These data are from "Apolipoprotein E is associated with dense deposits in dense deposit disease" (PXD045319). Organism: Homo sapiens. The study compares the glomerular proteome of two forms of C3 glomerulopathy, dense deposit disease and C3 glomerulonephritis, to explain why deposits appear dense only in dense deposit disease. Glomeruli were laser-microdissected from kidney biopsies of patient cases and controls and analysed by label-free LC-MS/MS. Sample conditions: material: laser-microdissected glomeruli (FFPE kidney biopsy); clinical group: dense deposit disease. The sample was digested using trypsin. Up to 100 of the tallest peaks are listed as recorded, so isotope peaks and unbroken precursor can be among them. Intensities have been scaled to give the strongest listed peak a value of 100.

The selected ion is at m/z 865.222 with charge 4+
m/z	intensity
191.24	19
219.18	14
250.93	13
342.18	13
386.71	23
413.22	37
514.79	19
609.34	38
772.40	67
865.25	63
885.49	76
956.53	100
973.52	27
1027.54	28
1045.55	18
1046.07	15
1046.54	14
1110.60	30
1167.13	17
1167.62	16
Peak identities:
973.52  y9
342.18  b4
413.22  b5
609.34  b7
772.40  b8
885.49  b9
956.53  b10
Putative peptide: [+57.0215]-VGAGAPVYLAAVLEYLTAEILELAGNAARDNKK (0.40); alternatively another sequence or form (0.60)
Neutral mass: 3456.859 Da